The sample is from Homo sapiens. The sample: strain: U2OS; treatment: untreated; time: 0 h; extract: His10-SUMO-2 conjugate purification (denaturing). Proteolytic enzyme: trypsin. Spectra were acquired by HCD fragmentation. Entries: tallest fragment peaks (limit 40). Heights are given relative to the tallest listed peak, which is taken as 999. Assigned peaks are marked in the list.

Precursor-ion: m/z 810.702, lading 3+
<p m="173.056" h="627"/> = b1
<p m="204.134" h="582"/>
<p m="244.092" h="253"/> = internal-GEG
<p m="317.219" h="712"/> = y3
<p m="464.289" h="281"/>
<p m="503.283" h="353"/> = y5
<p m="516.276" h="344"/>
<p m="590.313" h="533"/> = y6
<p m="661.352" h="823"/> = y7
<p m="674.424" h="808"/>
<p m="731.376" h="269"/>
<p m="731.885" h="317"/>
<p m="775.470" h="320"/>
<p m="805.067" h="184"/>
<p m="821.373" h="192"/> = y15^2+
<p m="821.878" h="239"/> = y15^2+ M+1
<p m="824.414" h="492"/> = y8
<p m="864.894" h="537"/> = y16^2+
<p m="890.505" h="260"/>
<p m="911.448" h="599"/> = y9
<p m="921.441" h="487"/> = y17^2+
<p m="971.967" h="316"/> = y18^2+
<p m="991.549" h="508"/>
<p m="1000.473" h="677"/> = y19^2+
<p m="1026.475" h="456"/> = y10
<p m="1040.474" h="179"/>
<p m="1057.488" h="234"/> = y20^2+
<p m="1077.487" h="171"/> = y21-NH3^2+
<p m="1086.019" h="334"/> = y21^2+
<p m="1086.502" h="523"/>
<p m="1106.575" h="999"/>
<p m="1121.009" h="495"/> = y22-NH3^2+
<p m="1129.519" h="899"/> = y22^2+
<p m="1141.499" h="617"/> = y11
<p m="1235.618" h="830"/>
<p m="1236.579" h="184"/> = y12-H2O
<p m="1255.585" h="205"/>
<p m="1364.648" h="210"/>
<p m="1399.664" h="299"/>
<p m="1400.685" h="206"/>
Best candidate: [Carbamyl]-ESGNGTLSRAC[Carbamidomethyl]LDDSYASGEGLK
ID confidence: confident
Mods: carbamylation on the N-terminus and carbamidomethylation on C11 | Chemical formula: C97H156N30O41S | Theoretical neutral mass: 2429.0765 Da | Explained intensity: 58% | Backbone bonds with an ion: 16 of 22